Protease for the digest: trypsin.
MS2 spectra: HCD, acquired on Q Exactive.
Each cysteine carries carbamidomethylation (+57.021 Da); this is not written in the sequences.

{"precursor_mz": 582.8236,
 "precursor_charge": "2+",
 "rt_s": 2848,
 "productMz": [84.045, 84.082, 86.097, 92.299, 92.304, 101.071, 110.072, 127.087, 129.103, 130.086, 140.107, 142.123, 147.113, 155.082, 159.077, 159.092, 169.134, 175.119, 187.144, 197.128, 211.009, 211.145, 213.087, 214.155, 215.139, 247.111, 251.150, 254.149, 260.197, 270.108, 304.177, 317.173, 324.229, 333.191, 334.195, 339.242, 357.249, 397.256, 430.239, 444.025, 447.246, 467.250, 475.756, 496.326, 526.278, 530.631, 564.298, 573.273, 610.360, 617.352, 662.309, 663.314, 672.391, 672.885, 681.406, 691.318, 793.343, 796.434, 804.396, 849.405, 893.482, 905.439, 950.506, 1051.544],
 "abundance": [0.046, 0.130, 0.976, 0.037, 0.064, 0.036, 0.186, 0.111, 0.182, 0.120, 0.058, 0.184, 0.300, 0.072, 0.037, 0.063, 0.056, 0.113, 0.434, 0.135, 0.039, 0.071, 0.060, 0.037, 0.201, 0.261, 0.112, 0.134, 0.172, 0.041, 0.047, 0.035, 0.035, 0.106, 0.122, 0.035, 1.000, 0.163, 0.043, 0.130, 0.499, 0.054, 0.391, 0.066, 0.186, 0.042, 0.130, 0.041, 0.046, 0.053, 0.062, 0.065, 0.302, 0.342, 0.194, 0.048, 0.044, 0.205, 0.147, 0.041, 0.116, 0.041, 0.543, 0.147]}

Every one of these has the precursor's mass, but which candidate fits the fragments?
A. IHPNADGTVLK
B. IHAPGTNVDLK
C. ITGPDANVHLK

The answer is C, ITGPDANVHLK. Matches among the b and y ions: 6 for A, 6 for B and 15 for C.

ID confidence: 0.99
Ions assigned: 84.082 is imm K-NH3; 86.097 is imm L/I; 110.072 is imm H; 127.087 is int. GP-CO; 129.103 is y1-H2O; 130.086 is y1-NH3; 147.113 is y1; 155.082 is int. GP; 159.077 is int. TG; 187.144 is a2; 197.128 is b2-H2O; 213.087 is int. PD; 215.139 is b2; 251.150 is int. HL; 254.149 is b3-H2O; 260.197 is y2; 270.108 is int. GPD; 397.256 is y3; 447.246 is y8(2+); 467.250 is y9-NH3(2+); 475.756 is y9(2+); 496.326 is y4; 526.278 is y10(2+); 610.360 is y5; 681.406 is y6; 796.434 is y7; 893.482 is y8; 905.439 is b9; 950.506 is y9; 1051.544 is y10